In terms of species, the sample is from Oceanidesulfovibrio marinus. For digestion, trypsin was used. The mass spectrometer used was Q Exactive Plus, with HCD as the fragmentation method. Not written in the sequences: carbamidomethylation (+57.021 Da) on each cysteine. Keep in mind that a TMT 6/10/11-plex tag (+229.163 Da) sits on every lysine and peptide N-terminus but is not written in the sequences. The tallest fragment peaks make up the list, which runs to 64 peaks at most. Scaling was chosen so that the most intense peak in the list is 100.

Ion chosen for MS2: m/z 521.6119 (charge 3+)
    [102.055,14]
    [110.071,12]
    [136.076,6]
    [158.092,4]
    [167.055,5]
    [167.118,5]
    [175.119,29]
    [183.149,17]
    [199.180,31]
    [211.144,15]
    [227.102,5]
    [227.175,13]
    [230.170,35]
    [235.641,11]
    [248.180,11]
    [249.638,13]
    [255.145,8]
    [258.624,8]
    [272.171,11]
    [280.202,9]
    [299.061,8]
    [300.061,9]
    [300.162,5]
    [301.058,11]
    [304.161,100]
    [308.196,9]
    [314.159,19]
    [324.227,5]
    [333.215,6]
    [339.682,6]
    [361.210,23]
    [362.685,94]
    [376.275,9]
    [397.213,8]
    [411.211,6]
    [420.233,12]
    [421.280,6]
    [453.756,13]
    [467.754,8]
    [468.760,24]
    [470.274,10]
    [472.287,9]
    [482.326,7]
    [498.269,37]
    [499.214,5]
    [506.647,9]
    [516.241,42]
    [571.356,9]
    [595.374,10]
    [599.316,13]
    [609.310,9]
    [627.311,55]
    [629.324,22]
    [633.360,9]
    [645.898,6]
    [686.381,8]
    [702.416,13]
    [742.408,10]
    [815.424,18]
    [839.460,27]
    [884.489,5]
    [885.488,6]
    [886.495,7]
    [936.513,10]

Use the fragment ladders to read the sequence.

Precursor m/z = 521.6119, charge = 3+, neutral mass = 1561.814 Da.

y-ion ladder, read starting at the C-terminus, from H2O plus a proton (19.018):
y1 175.119: +156.101 = R
y2 304.161: +129.042 = E
y4 516.241: +212.080 = a gap that fits D + P (order open)
y5 629.324: +113.083 = L/I
y6 742.408: +113.084 = L/I
y7 839.460: +97.052 = P
y8 936.513: +97.053 = P
Beyond the last y ion, up to the whole peptide (MH+): 626.31 = a gap of unknown composition

b series, N-terminal residue first, counted from a proton (1.007):
b1 361.210: +360.203 = M with the terminal +229.16
b2 498.269: +137.059 = H
b3 627.311: +129.042 = E

These steps get as far as MHEPPLL[gap 212.080]ER, leaving the gaps open. L stands for leucine or isoleucine, which have the same mass.

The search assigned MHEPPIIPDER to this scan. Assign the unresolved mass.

212.080 = PD (calculated 212.080)
Its calculated mass is 1561.813 Da, and the precursor gives 1561.814.

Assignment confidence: 99%
Fragment matches: immonium E = 102.055 | immonium H = 110.071 | y1-17 = 158.092 | y1 = 175.119 | int(PI-28) = 183.149 | int(II-28) = 199.180 | int(PI) = 211.144 | int(EP) = 227.102 | int(II) = 227.175 | whole tag = 230.170 | b2^2 = 249.638 | y4^2 = 258.624 | y2 = 304.161 | int(PPI) = 308.196 | b3^2 = 314.159 | int(PII) = 324.227 | a1 = 333.215 | b1 = 361.210 | b4^2 = 362.685 | b5^2 = 411.211 | y7^2 = 420.233 | int(PPII) = 421.280 | b6^2 = 467.754 | y8^2 = 468.760 | a2 = 470.274 | b2 = 498.269 | y4-17 = 499.214 | y4 = 516.241 | a3 = 599.316 | b3 = 627.311 | y5 = 629.324 | int(PPIIPD) = 633.360 | y6 = 742.408 | y7 = 839.460 | y8 = 936.513